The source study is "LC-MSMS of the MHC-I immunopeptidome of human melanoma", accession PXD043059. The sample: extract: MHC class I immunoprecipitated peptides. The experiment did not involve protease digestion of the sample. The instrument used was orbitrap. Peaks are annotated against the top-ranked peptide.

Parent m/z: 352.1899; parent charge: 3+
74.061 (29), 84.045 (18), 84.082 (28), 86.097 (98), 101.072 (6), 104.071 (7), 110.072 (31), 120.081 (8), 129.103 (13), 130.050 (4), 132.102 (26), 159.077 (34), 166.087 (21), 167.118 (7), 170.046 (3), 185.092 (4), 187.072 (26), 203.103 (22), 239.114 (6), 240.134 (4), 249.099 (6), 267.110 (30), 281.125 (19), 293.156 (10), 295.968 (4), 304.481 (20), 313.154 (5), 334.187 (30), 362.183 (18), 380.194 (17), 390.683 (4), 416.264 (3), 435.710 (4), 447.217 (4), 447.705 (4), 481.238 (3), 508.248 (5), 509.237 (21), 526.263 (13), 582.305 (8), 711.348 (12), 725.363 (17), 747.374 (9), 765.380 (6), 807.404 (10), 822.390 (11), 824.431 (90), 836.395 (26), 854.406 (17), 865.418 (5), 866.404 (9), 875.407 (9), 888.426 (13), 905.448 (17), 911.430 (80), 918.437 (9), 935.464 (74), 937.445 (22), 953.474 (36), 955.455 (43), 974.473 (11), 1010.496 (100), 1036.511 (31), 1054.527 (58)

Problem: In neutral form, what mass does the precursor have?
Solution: 1053.548 Da, calculated as (m/z − 1.00728) × 3.

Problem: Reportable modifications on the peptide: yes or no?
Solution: No, none.

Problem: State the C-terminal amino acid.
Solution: Leucine or isoleucine, L/I.

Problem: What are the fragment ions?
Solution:
- 132.10: y1 +I
- 267.11: b2 +HE
- 380.19: b3 +L
- 509.24: b4 +E
- 249.10: b2-H2O
- 362.18: b3-H2O
- 747.37: b6-H2O
- 905.45: b8-H2O
- 239.11: a2
- 481.24: a4
- 74.06: imm T
- 84.05: imm E-H2O
- 84.08: imm K-NH3
- 86.10: imm L/I
- 101.07: imm Q
- 110.07: imm H

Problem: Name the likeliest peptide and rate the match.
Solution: HELEKQGTI (confident)